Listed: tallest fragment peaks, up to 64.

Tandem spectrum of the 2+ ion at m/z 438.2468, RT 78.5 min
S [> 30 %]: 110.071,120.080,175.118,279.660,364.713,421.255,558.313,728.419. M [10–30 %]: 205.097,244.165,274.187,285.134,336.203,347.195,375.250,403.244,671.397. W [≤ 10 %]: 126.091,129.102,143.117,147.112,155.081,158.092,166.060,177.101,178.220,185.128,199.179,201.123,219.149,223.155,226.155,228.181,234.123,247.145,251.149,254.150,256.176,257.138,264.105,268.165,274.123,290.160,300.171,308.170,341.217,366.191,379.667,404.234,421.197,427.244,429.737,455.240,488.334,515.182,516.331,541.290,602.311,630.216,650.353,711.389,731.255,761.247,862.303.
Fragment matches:
175.118 y1 +R
274.187 y2 +V
421.255 y3 +F
558.313 y4 +H
279.660 y4(2+)
671.397 y5 +L
336.203 y5(2+)
728.419 y6 +G
364.713 y6(2+)
205.097 b2 +FG
455.240 b4 +LH
602.311 b5 +F
158.092 y1-NH3
256.176 y2-H2O
403.244 y3-H2O
541.290 y4-NH3
711.389 y6-NH3
300.171 b3-H2O
177.101 a2
427.244 a4
429.737 p-NH3(2+)
219.149 internal-FV-CO
223.155 internal-LH-CO
247.145 internal-FV
251.149 internal-LH
257.138 internal-HF-CO
285.134 internal-HF
308.170 internal-GLH
110.071 Imm-H
120.080 Imm-F
Candidates:
- FGLHFVR | 0.99
Mods: none
Elemental formula: C43H62N12O8
Mass error: -2.6 ppm
Intensity explained: 81%
Backbone bonds with an ion: 6 of 6
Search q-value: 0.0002
Protein: Inositol polyphosphate 5-phosphatase K (INPP5K, Q9BT40)
Measured neutral mass: 874.479 Da

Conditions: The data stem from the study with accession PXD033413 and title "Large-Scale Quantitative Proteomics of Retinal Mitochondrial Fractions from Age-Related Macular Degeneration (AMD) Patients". The sample comes from Homo sapiens. Sample conditions: material: retinal pigment epithelium, organelle-enriched fraction; clinical group: early AMD (Minnesota Grading System stage 2). The enzyme used for digestion was trypsin. MS instrument: Orbitrap Fusion Lumos.